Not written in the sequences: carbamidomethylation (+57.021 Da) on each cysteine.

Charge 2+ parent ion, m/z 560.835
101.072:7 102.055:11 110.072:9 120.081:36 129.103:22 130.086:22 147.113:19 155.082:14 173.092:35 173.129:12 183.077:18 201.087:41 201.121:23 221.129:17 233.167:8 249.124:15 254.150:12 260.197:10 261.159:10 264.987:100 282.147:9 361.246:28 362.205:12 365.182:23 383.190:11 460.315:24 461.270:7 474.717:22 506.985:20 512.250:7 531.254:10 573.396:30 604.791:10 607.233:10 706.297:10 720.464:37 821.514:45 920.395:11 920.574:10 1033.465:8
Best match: EAVTFLVTIK - 0.99
Formula: C53H89N11O15
Intensity explained: 60%
Observed mass: 1119.655 Da
Order taken from the database: E1-A2
Peaks accounted for:
102.055,a1
120.081,immonium F
129.103,y1-H2O
130.086,y1-NH3
147.113,y1
173.092,a2
183.077,b2-H2O
201.087,b2
221.129,internal TF-CO
233.167,internal FL-CO
249.124,internal TF
260.197,y2
261.159,internal FL
282.147,b3-H2O
361.246,y3
362.205,internal TFL
383.190,b4-H2O
460.315,y4
573.396,y5
720.464,y6
821.514,y7
920.574,y8

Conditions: Protein cleavage by trypsin.